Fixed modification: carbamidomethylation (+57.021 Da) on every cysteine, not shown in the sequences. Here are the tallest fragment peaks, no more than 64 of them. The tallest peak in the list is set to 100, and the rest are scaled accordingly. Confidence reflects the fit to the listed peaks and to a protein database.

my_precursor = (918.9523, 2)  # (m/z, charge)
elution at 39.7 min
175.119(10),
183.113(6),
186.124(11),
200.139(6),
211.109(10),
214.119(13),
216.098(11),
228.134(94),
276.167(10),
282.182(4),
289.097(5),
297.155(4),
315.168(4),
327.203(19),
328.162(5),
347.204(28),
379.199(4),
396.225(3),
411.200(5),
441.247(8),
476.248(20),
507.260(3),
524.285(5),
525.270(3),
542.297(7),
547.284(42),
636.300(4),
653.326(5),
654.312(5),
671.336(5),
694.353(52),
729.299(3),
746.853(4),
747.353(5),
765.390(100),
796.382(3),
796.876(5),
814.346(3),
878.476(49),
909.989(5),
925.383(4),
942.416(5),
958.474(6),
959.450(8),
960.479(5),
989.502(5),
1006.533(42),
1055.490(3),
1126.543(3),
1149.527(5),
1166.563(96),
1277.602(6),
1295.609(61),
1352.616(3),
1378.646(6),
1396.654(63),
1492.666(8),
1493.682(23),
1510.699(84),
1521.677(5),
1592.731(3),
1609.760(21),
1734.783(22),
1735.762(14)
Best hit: INVNTECQIAFAEATR, 99%
Calculated monoisotopic mass: 1835.8836 Da | Precursor error: +3.5 ppm | Bond coverage: 14 of 15 | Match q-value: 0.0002 | Measured neutral mass: 1835.890 Da
Assignments: 175.12 = y1, 186.12 = int NV-CO, 200.14 = a2, 211.11 = b2-NH3, 214.12 = int NV, 216.10 = int NT, 228.13 = b2, 276.17 = y2, 289.10 = int CQ, 297.16 = int VNT-H2O, 315.17 = int VNT, 327.20 = b3, 328.16 = int NVN, 347.20 = y3, 441.25 = b4, 476.25 = y4, 524.29 = b5-H2O, 525.27 = b5-NH3, 542.30 = b5, 547.28 = y5, 653.33 = b6-H2O, 654.31 = b6-NH3, 671.34 = b6, 694.35 = y6, 746.85 = y13-H2O(2+), 747.35 = y13-H2O(2+) isotope, 765.39 = y7, 796.38 = y14-H2O(2+), 796.88 = y14-NH3(2+), 814.35 = b7-NH3, 878.48 = y8, 989.50 = y9-NH3, 1006.53 = y9, 1055.49 = b9-NH3, 1149.53 = y10-NH3, 1166.56 = y10, 1277.60 = y11-H2O, 1295.61 = y11, 1378.65 = y12-H2O, 1396.65 = y12, 1493.68 = y13-NH3, 1510.70 = y13, 1592.73 = y14-NH3, 1609.76 = y14

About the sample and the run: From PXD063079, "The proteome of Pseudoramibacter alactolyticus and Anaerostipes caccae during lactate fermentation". Species listed for the study: Anaerostipes caccae and Pseudoramibacter alactolyticus. Sample details: material: cells; time: mid-exponential phase. Protein digestion was performed with trypsin. These are HCD spectra acquired on Q Exactive.